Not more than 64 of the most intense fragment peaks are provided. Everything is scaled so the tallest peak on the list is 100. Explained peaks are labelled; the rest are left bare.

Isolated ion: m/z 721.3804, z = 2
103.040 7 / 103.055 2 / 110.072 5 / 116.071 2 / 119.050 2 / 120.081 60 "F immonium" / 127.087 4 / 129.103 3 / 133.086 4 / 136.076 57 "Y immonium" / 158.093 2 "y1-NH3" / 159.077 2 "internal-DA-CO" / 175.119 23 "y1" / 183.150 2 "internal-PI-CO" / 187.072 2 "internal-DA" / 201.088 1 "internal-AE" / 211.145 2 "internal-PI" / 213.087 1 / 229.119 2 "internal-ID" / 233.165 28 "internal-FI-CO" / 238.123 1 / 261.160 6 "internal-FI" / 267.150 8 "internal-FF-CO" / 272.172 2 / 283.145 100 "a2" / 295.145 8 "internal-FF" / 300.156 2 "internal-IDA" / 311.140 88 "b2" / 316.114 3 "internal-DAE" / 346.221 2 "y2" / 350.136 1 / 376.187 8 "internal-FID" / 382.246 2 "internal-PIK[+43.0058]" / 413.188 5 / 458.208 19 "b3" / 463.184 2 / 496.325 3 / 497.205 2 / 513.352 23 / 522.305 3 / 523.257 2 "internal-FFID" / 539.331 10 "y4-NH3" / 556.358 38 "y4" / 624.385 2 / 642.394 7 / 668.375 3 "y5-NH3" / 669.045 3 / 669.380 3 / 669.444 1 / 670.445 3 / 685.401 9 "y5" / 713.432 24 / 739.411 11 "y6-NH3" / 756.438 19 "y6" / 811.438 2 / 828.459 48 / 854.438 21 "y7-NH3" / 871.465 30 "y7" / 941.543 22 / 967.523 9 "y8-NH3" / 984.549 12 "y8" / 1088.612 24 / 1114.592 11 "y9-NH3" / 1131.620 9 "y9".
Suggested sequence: YFFIDAEPIK[+43.0058]R - 90%
Modified residues: carbamylation on K10
Chemical formula: C69H100N16O18
Share of listed intensity explained: 74%
Cleavages seen: 8 of 10
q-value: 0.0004
Protein: Lipoprotein (NITINOP_2911, A0A0S4KZL2)
Order not fixed by the main ion series: Y1-F2, P8-I9

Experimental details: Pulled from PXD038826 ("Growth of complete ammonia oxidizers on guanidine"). Material from Candidatus Nitrospira inopinata was analysed. Protease: trypsin. Instrument used: Q Exactive HF. Fragmentation used: HCD.